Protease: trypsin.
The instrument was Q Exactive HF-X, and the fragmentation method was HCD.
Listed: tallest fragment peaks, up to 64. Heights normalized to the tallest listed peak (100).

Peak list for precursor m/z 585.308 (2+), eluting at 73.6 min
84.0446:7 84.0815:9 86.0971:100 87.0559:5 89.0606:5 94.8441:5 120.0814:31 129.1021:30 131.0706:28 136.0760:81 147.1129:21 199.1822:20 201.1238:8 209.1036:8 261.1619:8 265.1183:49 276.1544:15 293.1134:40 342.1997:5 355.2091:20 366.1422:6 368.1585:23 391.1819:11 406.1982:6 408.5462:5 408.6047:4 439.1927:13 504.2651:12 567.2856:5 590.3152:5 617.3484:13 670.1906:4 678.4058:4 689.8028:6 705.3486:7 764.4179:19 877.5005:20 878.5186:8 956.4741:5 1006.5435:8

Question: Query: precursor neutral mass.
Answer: Take the m/z, subtract 1.00728, multiply what remains by 2, and you get 1168.601 Da.

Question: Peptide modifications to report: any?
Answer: No modifications to list.

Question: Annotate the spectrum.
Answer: 147.1129: y1 +K, 276.1544: y2 +E, 391.1819: y3 +D, 504.2651: y4 +L, 617.3484: y5 +I, 764.4179: y6 +F, 877.5005: y7 +L, 1006.5435: y8 +E, 293.1134: b2 +YE, 406.1982: b3 +L, 129.1021: y1-H2O, 265.1183: a2, 342.1997: internal ILD, 84.0446: imm(E-H2O), 84.0815: imm(K-NH3), 86.0971: imm(L/I), 120.0814: imm(F), 136.0760: imm(Y)

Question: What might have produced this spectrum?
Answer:
- YELFILDEK (very high)

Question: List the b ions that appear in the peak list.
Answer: b2 and b3.